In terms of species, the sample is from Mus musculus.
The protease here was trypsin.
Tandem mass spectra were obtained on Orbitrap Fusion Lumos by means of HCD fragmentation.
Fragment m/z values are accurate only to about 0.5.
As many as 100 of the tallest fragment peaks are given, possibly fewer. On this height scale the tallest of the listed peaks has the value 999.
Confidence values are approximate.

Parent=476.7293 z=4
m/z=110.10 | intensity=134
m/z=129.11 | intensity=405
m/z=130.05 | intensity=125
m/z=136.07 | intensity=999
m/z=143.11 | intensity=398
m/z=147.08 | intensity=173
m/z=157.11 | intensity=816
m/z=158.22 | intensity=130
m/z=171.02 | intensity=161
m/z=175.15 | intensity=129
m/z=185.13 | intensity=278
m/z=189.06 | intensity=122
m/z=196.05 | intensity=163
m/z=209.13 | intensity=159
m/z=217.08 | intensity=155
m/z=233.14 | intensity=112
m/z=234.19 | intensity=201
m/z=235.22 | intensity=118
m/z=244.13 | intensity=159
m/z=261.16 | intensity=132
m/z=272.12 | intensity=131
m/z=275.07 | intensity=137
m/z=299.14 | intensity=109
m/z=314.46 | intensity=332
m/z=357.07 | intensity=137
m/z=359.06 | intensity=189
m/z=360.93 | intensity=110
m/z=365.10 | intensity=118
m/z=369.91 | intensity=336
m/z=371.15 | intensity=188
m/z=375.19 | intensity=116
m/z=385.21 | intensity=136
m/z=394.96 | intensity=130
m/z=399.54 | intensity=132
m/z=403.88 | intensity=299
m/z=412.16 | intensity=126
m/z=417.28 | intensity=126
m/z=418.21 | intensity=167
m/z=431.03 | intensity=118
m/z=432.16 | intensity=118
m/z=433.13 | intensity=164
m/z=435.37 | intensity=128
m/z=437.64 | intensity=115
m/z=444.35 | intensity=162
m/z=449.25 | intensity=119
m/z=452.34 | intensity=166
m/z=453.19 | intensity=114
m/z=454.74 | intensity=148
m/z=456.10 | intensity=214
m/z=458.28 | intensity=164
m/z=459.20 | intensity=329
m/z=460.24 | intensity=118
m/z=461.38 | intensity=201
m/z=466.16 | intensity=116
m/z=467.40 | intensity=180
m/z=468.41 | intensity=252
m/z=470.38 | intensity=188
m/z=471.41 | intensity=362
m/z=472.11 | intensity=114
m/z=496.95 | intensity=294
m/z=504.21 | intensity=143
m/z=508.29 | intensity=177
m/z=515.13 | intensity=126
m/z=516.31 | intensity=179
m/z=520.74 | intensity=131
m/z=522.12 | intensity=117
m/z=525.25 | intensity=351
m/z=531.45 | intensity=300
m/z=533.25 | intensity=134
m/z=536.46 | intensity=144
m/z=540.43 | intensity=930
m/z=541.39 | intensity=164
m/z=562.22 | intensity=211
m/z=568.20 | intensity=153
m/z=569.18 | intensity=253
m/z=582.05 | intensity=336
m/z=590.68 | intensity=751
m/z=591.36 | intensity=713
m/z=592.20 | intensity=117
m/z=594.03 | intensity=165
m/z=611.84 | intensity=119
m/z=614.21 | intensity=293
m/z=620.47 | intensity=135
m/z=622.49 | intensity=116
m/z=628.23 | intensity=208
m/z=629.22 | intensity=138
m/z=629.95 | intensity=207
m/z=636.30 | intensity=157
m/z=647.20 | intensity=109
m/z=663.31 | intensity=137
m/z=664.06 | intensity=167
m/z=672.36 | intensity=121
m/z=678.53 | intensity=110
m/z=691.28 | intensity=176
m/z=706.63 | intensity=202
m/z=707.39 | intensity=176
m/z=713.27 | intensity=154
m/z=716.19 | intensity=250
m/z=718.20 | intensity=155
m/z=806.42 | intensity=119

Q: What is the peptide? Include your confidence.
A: AIEC[Carbamidomethyl]SYTSADGLKHHSK
Probability correct: 99%
Lower-ranked matches: nothing close

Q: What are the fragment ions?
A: y1 (147.08), y2 (234.19), y4 (508.29), y5 (636.30), y7 (806.42), y8++ (461.38), y9++ (496.95), y10++ (540.43), y11++ (590.68), y12++ (672.36), b2 (185.13), y1-H2O (129.11), a2 (157.11), immonium H (110.10), immonium Y (136.07)

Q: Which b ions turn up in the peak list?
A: b2.

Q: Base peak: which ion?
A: Identity of m/z 136.07: immonium Y - the immonium ion of tyrosine.

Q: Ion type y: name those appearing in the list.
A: y1, y2, y4, y5, y7, y8, y9, y10, y11 and y12.

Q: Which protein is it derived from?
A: 7-dehydrocholesterol reductase (Dhcr7, O88455), residues 373 to 389.